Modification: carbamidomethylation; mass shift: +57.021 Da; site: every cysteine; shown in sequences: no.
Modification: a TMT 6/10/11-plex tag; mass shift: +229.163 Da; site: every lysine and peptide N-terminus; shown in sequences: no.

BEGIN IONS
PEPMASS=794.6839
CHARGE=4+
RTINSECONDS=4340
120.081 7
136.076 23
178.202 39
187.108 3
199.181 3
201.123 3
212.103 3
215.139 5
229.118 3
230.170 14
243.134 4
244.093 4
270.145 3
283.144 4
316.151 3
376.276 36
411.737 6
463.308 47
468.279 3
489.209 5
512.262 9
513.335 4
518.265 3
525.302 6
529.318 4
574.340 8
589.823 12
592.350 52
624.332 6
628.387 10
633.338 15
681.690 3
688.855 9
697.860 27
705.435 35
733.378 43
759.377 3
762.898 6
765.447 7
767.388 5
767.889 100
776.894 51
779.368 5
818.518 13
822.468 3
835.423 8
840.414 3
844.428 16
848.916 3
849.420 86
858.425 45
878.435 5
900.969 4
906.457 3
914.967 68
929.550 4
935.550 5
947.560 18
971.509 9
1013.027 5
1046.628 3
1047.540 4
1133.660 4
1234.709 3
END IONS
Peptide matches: {"EAVVHGLNESEASYLITSVELLESK": "high"}
Modified residues: only the fixed ones | Elemental formula: C135[13C]8H233N31[15N]2O47 | Calculated monoisotopic mass: 3174.7066 Da | Mass error: -0.0 ppm | Matched intensity: 85% | Backbone bonds with an ion: 22 of 24 | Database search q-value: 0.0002 | Protein's organism: Mus musculus | Order not shown by the fragments: E1-V3
Annotated peaks:
767.889,b13-H2O^2
849.420,b14-H2O^2
914.967,b15^2
592.350,y3
776.894,b13^2
463.308,y2
858.425,b14^2
733.378,b12^2
376.276,y1
705.435,y4
697.860,b11^2
136.076,imm Y
947.560,y6
633.338,b10^2
230.170,cleaved tag
818.518,y5
589.823,b9^2
628.387,b4
971.509,b16^2
688.855,b11-H2O^2
574.340,y3-H2O
765.447,b5
525.302,b8^2
624.332,b10-H2O^2
411.737,b6^2
1013.027,b17-H2O^2
215.139,internal IT
935.550,b7
529.318,b3
1133.660,y8
243.134,internal EL
244.093,internal NE
929.550,y6-H2O
1234.709,y9
316.151,internal SVE
1046.628,y7
187.108,internal SV
229.118,internal VE
906.457,b15-NH3^2
468.279,b7^2
201.123,internal VE-CO
822.468,b6

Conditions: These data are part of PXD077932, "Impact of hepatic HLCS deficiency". Sample organism: Mus musculus. Experimental condition: run type: fraction series; material: liver; genotype: Hlcs floxed; time: 24 h fasted; tmt mix: eGFP-injected control and iCre-injected Hlcs liver knockout; fraction: 2. Digestion enzyme: trypsin. Which instrument and fragmentation? Orbitrap Fusion Lumos and HCD.